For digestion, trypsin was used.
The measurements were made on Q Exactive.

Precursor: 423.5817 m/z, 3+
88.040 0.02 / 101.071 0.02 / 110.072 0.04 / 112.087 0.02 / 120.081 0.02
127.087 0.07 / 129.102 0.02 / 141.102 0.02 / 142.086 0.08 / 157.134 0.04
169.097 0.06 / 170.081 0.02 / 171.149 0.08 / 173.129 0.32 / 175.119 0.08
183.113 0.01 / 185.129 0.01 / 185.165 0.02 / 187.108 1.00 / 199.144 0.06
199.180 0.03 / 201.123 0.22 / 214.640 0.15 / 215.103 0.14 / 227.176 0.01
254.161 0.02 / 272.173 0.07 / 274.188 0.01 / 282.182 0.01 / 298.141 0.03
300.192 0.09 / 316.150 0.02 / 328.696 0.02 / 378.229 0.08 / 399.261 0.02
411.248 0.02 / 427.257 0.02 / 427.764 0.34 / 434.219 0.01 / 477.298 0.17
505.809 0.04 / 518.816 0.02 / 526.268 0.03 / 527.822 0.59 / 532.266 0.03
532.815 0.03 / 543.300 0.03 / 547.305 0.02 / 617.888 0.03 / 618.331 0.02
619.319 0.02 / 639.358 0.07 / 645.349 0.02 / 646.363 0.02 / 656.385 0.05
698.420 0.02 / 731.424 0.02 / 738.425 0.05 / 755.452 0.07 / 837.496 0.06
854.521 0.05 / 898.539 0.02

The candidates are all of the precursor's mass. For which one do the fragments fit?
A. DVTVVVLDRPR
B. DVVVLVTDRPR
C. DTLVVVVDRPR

Answer: A
Matching b and y ions: 14 for A, 6 for B and 4 for C.

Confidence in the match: very strong, 99%
Fragment ions: 187.108 = a2, 527.822 = y9^2, 427.764 = y7^2, 173.129 = int(VT-28), 201.123 = int(VT), 477.298 = y8^2, 214.640 = y3^2, 215.103 = b2, 300.192 = int(VTV), 378.229 = y6^2, 171.149 = int(VV-28), 175.119 = y1, 755.452 = y6, 272.173 = y2, 639.358 = y5-17, 837.496 = y7-17, 199.144 = int(VV), 656.385 = y5, 738.425 = y6-17, 854.521 = y7, 298.141 = b3-18, 526.268 = y4-17, 543.300 = y4, 88.040 = a1, 112.087 = Imm-R-17, 328.696 = y5^2, 399.261 = int(VTVV), 411.248 = y3-17, 254.161 = y2-18, 518.816 = y9-18^2, 427.257 = int(VVLD), 316.150 = b3, 282.182 = int(VTV-18), 183.113 = int(VT-18)